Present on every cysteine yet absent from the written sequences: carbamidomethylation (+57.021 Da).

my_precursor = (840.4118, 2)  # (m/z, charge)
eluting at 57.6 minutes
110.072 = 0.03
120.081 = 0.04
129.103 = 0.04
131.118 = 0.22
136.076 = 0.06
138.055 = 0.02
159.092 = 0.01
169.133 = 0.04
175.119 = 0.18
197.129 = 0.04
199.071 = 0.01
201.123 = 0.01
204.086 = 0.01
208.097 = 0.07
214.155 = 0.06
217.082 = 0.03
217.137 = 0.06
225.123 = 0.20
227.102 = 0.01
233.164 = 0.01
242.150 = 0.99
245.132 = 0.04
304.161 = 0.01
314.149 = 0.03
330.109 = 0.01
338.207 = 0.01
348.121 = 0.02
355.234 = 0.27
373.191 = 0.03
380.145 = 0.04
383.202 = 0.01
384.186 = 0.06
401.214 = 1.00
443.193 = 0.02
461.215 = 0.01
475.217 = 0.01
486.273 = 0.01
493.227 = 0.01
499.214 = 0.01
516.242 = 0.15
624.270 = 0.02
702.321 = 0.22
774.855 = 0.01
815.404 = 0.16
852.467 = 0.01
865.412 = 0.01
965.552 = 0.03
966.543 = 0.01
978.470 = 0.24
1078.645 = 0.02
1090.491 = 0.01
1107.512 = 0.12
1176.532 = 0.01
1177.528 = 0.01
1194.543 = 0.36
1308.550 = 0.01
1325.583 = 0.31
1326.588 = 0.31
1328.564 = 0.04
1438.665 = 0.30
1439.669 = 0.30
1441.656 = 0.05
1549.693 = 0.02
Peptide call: LQIMSEYLWDPER
P(correct): 99%
Mods: none | Theoretical neutral mass: 1678.8025 Da | Error: +3.9 ppm | Share of listed intensity explained: 87% | Cleavages seen: 11 of 12 | Protein match: Protein ATP1B4 (ATP1B4, Q9UN42) | Location: 86-98 | Species: Homo sapiens | Precursor neutral mass: 1678.809 Da
Peak annotations: 175.12 -> y1, 304.16 -> y2, 401.21 -> y3, 516.24 -> y4, 702.32 -> y5, 815.40 -> y6, 978.47 -> y7, 1107.51 -> y8, 1194.54 -> y9, 1325.58 -> y10, 1438.67 -> y11, 242.15 -> b2, 355.23 -> b3, 486.27 -> b4, 865.41 -> b7, 383.20 -> y3-H2O, 384.19 -> y3-NH3, 499.21 -> y4-NH3, 1090.49 -> y8-NH3, 1176.53 -> y9-H2O, 1308.55 -> y10-NH3, 1549.69 -> y12-NH3, 774.86 -> y12-H2O²⁺, 225.12 -> b2-NH3, 338.21 -> b3-NH3, 214.16 -> a2, 199.07 -> internal SE-H2O, 217.08 -> internal SE, 217.14 -> internal IM-CO, 227.10 -> internal PE, 245.13 -> internal IM, 348.12 -> internal MSE, 373.19 -> internal QIM, 380.15 -> internal SEY, 493.23 -> internal SEYL, 136.08 -> immonium Y, 159.09 -> immonium W, 1177.53 -> y9-H2O 13C, 1326.59 -> y10 13C, 1439.67 -> y11 13C

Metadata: In terms of species, the sample is from Homo sapiens. Digest: trypsin. How were the ions fragmented? By HCD.